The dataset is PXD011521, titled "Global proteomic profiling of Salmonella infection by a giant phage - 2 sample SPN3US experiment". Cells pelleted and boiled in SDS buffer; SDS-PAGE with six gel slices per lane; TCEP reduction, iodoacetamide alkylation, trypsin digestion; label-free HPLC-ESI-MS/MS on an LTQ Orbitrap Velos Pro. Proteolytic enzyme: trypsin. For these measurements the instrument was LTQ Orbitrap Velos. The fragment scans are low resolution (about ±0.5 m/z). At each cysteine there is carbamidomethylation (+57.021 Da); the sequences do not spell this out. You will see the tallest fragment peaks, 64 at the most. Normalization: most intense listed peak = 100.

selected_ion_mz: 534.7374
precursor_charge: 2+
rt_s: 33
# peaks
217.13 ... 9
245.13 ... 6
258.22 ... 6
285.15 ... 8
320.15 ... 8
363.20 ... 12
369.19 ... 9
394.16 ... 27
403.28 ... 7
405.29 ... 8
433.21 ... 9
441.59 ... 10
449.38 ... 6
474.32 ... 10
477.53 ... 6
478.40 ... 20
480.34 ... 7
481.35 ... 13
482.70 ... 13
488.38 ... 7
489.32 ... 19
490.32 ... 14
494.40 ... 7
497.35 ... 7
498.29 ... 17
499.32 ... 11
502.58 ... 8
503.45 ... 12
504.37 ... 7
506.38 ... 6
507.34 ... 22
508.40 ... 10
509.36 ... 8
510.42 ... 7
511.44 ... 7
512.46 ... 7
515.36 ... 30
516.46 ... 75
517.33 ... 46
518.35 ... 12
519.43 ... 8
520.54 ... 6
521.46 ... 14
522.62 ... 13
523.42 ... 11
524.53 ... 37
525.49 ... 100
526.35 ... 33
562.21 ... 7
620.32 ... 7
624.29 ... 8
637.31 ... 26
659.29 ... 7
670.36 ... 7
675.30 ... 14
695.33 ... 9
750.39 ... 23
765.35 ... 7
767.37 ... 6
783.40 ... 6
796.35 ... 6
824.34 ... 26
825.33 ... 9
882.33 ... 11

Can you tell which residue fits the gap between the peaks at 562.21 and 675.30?
The distance between the peaks is 113.09, which fits the residue mass of leucine or isoleucine (L/I), 113.08.

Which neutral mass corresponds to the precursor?
The calculation (m/z − 1.00728) × 2 returns 1067.460 Da.

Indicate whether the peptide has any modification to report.
Yes. Present: oxidation on M4.

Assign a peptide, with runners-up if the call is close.
GEDM(ox)LICSK (confidence 0.99)

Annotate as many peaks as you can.
217.13 is y2-NH3+, 394.16 is y3+, 489.32 is y4-H2O+, 506.38 is y8++, 507.34 is y4+, 508.40 is y4+ M+1, 525.49 is precursor-H2O++, 562.21 is b5+, 620.32 is y5+, 675.30 is b6+, 750.39 is y6-NH3+, 767.37 is y6+, 882.33 is y7+